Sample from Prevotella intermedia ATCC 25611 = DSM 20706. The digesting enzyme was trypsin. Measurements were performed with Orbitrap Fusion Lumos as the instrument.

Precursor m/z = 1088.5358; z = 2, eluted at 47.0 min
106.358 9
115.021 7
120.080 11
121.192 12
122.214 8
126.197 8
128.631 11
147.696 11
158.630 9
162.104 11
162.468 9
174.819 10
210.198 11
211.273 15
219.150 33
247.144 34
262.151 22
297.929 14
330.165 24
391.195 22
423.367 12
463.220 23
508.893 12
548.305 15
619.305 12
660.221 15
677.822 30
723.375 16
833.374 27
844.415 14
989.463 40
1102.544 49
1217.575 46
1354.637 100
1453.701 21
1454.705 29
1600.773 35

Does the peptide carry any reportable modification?
No, none.

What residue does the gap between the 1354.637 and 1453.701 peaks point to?
The match is valine (V): gap 99.064, residue mass 99.068.

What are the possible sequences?
1. VFTDIFVHDLGVNNVDESR (near certain, 99%)

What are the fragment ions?
ion	m/z
Imm-F	120.08
a2	219.15
b2	247.14
y2	262.15
internal TDI	330.17
y3	391.20
b4	463.22
y12(2+)	677.82
b6	723.38
y7	833.37
y9	989.46
y10	1102.54
y11	1217.58
y12	1354.64
y13	1453.70
y13 M+1	1454.71
y14	1600.77

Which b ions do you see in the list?
b2, b4 and b6.